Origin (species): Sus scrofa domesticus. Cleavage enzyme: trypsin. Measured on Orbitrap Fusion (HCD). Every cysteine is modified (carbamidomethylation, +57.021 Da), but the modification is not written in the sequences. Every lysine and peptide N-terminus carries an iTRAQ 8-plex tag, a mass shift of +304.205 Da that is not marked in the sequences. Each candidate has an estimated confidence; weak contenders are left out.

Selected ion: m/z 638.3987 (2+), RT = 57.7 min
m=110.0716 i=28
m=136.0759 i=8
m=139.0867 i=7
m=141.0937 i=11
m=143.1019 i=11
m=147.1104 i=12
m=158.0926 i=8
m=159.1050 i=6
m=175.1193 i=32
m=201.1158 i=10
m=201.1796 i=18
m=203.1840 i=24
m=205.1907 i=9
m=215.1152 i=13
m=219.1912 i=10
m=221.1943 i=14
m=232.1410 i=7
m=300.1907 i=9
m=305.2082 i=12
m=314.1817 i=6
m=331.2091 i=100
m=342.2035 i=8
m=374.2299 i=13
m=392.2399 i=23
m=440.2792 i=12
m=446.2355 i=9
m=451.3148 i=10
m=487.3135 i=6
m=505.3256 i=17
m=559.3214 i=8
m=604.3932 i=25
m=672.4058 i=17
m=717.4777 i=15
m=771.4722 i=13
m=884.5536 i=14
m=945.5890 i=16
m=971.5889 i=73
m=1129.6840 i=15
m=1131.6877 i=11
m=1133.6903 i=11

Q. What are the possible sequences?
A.
1. SLVLLDVGR [very strong]

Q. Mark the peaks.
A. 158.0926 [y1-NH3]; 175.1193 [y1]; 215.1152 [y2-NH3]; 232.1410 [y2]; 314.1817 [y3-NH3]; 331.2091 [y3]; 342.2035 [int LLD]; 392.2399 [b1]; 446.2355 [y4]; 487.3135 [b2-H2O]; 505.3256 [b2]; 559.3214 [y5]; 604.3932 [b3]; 672.4058 [y6]; 717.4777 [b4]; 771.4722 [y7]; 884.5536 [y8]; 945.5890 [b6]

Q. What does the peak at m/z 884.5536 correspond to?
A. The annotation at m/z 884.5536 is y8, which stands for the last 8 residues (LVLLDVGR), charge 1+.

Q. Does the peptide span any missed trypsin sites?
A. No, none.

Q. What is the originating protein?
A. Obscurin (OBSCN, A0A8W4FKS7), residues 6052 to 6060 (other genes whose proteins hold it: 8).